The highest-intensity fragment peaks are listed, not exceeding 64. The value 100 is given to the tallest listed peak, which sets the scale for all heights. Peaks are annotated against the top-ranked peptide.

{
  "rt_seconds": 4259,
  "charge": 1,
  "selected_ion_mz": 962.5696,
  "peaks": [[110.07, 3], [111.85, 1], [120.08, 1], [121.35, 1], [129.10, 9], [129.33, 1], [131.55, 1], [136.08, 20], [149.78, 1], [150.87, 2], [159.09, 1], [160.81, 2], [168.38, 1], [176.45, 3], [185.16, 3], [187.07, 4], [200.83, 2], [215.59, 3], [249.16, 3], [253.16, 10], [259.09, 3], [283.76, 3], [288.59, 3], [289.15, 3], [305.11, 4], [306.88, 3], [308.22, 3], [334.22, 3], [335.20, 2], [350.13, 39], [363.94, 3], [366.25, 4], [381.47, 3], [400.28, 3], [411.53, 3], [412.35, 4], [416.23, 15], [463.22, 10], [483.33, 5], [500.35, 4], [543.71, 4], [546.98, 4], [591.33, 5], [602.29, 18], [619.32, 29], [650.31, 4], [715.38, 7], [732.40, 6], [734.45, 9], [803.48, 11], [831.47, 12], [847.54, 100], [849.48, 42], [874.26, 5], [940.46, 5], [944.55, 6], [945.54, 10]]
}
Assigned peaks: 136.08 = imm(Y), 187.07 = b2, 350.13 = b3, 463.22 = b4, 483.33 = y4-17, 500.35 = y4, 591.33 = a5, 602.29 = b5-17, 619.32 = b5, 715.38 = b6-17, 732.40 = b6, 803.48 = a7, 831.47 = b7, 847.54 = y7, 944.55 = parent-18, 945.54 = parent-17
First choice: DAYIRIVL, 0.99
Error: +2.8 ppm
Bonds covered: 7 of 7
Taxon: Homo sapiens
Neutral mass: 961.562 Da
Residues the ladder does not order: none

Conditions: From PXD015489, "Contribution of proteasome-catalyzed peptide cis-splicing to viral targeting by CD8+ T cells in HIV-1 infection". The sample analysed here came from Homo sapiens. These are peptides measured without any protease digest. These spectra were measured on Orbitrap Fusion Lumos.